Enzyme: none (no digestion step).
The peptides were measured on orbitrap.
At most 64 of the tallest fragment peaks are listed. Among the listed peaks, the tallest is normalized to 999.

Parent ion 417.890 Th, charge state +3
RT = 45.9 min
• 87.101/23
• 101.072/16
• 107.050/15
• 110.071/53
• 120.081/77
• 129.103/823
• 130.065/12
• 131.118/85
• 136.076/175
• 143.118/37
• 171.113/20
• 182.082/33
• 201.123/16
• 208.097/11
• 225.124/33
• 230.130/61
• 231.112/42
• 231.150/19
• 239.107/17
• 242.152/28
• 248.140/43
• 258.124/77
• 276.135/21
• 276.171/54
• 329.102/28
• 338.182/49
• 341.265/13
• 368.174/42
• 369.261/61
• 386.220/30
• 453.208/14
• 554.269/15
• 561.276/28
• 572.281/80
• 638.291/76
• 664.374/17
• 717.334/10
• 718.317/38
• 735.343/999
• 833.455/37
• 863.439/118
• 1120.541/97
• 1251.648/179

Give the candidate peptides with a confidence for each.
IQFKPGQDRY
Confidence in the match: 99%

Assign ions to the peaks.
y1 at 182.082, y2 at 338.182, y3 at 453.208, y5 at 638.291, y6 at 735.343, y6^2 at 368.174, y7 at 863.439, b2 at 242.152, y6-H2O at 717.334, y6-NH3 at 718.317, y9-NH3^2 at 561.276, b2-NH3 at 225.124, prec at 1251.648, int QF-CO at 248.140, int QF at 276.135, int FK at 276.171, int PGQDR at 554.269, immonium Q at 101.072, immonium F at 120.081, immonium Y at 136.076

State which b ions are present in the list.
b2.

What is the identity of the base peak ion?
Identity of m/z 735.343: y6 - the last 6 residues (PGQDRY), charge 1+.

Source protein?
Glucosamine-6-phosphate deaminase 2 (GNPDA2, Q8TDQ7), residues 25 to 34.